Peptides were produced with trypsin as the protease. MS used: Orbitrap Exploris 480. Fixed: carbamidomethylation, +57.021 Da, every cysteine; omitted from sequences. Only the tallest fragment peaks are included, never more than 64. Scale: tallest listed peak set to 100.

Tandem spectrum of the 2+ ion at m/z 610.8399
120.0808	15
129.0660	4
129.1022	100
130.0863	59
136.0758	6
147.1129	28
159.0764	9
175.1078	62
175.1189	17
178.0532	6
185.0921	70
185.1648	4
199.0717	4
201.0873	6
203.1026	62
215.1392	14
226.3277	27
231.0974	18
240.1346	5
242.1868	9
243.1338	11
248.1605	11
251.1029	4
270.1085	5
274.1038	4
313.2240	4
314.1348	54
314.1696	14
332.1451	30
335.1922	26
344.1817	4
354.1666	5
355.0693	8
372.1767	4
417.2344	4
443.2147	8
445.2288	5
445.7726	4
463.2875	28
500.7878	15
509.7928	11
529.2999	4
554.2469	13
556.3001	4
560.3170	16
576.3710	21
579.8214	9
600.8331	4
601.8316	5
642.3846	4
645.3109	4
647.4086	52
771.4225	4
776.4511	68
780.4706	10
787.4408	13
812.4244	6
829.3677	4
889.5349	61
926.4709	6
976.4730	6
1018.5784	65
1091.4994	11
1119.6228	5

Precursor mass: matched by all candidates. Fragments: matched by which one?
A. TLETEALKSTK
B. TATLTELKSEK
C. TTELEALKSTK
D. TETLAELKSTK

Pick C, TTELEALKSTK.

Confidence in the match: 99%
Interpreted peaks:
m/z 147.1129: y1
m/z 248.1605: y2
m/z 335.1922: y3
m/z 463.2875: y4
m/z 576.3710: y5
m/z 647.4086: y6
m/z 776.4511: y7
m/z 889.5349: y8
m/z 1018.5784: y9
m/z 509.7928: y9++
m/z 1119.6228: y10
m/z 560.3170: y10++
m/z 203.1026: b2
m/z 332.1451: b3
m/z 445.2288: b4
m/z 645.3109: b6
m/z 129.1022: y1-H2O
m/z 130.0863: y1-NH3
m/z 500.7878: y9-H2O++
m/z 185.0921: b2-H2O
m/z 314.1348: b3-H2O
m/z 175.1078: a2
m/z 417.2344: a4
m/z 601.8316: precursor-H2O++
m/z 201.0873: internal EA
m/z 215.1392: internal EL-CO
m/z 231.0974: internal TE
m/z 242.1868: internal LK
m/z 243.1338: internal EL
m/z 313.2240: internal ALK
m/z 314.1696: internal LEA
m/z 344.1817: internal TEL
m/z 354.1666: internal ELE-H2O
m/z 372.1767: internal ELE
m/z 443.2147: internal ELEA